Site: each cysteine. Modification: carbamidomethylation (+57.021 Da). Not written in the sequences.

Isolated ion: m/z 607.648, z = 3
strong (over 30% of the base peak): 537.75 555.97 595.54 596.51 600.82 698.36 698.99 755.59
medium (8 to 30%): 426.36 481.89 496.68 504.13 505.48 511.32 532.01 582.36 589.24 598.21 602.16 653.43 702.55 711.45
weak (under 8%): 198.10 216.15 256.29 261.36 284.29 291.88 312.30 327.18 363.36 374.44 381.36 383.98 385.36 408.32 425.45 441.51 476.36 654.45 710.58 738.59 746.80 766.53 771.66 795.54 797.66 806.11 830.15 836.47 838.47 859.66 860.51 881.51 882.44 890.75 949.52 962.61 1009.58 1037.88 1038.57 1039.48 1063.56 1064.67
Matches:
1. (pyro)-QVTNWVTQDIAAHLNK	99%
Chemical formula: C81H125N23O25; Theoretical neutral mass: 1819.9217 Da; Explained intensity: 68%; Bonds covered: 12 of 15; Protein: Aspartyl/glutamyl-tRNA(Asn/Gln) amidotransferase subunit B (gatB, B1XKN8); Position in protein: 360-375; Observed mass: 1819.922 Da
Ion assignments:
mz,ion
256.29,y4++
261.36,y2+
284.29,a3+
291.88,y5++
312.30,b3+
374.44,y3+
408.32,b4-H2O+
426.36,b4+
441.51,y8++
504.13,y13+++
505.48,y9++
511.32,y4+
532.01,y14-H2O+++ or y14-NH3+++
537.75,y14+++
555.97,y10++
582.36,y5+
596.51,y11-H2O++
653.43,y6+
654.45,y6+ M+1
698.36,y12++
711.45,b6+
755.59,y13++
766.53,y7+
806.11,y14++
881.51,y8+
882.44,y8+ M+1
1009.58,y9+
1038.57,b9-NH3+
1039.48,b9-NH3+ M+1

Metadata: The study covers Synechococcus sp. and Picosynechococcus sp. PCC 7002. The sample: strain: PCC 7002; material: cells; medium: A+ medium, 37 °C, continuous light; treatment: biotin-phenol 2.5 mM 30 min then H2O2 10 mM 1 min (APEX2 labelling); extract: streptavidin enrichment of biotinylated proteins, on-bead trypsin digest. Peptides were produced with trypsin as the protease. For these measurements the instrument was Q Exactive HF-X. Fragment masses are of low resolution, good to about 0.5 m/z.